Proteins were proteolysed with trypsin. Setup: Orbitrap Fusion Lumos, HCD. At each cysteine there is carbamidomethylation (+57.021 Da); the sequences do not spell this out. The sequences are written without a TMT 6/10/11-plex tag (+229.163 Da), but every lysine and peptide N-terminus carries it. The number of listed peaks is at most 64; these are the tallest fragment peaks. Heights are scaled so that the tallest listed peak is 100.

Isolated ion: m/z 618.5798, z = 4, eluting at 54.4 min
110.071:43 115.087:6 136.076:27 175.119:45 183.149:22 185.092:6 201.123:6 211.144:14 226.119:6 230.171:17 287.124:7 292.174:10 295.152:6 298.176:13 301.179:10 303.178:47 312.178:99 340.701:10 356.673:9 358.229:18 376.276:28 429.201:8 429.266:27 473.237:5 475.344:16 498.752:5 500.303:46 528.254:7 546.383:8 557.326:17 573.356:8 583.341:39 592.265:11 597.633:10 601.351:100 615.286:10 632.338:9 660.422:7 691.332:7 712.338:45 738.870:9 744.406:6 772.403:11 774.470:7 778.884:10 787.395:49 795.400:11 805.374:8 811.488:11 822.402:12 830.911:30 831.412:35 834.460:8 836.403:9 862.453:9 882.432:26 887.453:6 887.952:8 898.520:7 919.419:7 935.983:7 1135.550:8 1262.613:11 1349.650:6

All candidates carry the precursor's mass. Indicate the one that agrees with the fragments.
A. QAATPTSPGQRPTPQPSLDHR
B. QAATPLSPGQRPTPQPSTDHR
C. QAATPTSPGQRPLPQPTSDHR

B
A count of matched b and y ions gives 8 for A, 18 for B and 11 for C.

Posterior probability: 0.99
Ion assignments: {"b4+": 601.351, "y2+": 312.178, "y14++": 787.395, "b3+": 500.303, "y6+": 712.338, "y1+": 175.119, "immonium H": 110.071, "b4-H2O+": 583.341, "y15++ 13C": 831.412, "y15++": 830.911, "b2+": 429.266, "PL-CO internal": 183.149, "b1+": 358.229, "whole tag": 230.171, "PL internal": 211.144, "PLS internal": 298.176, "b6+": 811.488, "y5+": 615.286, "y14-NH3++": 778.884, "y6++": 356.673, "y13++": 738.870, "y16++ 13C": 887.952, "a4+": 573.356, "y10+": 1135.550, "b7+": 898.520, "y17++": 935.983, "y4+": 528.254, "y16++": 887.453, "SP internal": 185.092, "LS internal": 201.123, "y2-NH3+": 295.152, "PQ internal": 226.119}